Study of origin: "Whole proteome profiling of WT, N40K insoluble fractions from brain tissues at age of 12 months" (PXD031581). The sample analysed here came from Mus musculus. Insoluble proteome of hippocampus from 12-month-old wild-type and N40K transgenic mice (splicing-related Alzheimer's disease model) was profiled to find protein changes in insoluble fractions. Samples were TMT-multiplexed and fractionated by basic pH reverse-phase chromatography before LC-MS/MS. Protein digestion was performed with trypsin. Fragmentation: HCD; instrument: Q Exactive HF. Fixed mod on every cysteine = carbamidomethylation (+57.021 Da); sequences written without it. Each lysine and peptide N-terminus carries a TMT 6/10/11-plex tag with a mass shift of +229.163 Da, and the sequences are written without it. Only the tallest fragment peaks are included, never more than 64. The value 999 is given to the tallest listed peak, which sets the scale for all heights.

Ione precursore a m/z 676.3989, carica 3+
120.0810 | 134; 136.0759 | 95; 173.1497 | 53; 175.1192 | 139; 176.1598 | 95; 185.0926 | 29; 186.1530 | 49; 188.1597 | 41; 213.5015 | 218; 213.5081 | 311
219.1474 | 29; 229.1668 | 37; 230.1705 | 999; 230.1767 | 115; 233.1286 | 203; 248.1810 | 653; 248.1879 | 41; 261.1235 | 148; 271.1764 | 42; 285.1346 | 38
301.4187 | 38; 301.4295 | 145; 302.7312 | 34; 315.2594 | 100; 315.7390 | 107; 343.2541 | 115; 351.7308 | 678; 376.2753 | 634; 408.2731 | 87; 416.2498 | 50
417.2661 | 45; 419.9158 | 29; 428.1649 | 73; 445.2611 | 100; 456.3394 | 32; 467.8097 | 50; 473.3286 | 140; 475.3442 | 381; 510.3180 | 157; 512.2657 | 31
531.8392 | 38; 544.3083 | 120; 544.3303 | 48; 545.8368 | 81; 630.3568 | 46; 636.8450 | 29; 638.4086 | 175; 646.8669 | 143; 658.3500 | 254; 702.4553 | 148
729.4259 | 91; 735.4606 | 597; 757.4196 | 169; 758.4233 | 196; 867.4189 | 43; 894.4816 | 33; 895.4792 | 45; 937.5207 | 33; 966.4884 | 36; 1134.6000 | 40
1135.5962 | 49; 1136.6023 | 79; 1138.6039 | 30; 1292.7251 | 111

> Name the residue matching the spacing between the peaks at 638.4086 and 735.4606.
Taking the difference yields 97.0520, in agreement with proline (P), residue mass 97.0528.

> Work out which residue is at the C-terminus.
Residue: lysine (K).

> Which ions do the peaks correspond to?
y1 +K (376.2753); y2 +V (475.3442); y3 +Y (638.4086); y4 +P (735.4606); y6 +SD (937.5207); b2 +KD (702.4553); b2 2+ (351.7308); b3 2+ +I (408.2731); b5 2+ +FG (510.3180); b6 2+ +A (545.8368); b8 +SD (1292.7251); b8 2+ (646.8669); imm. F (120.0810); imm. Y (136.0759); cleaved tag (230.1705)

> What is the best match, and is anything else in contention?
KDIFGASDPYVK (very strong, 99%)

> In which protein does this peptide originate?
E3 ubiquitin-protein ligase NEDD4-like (Nedd4l, Q8CFI0), residues 63 to 74.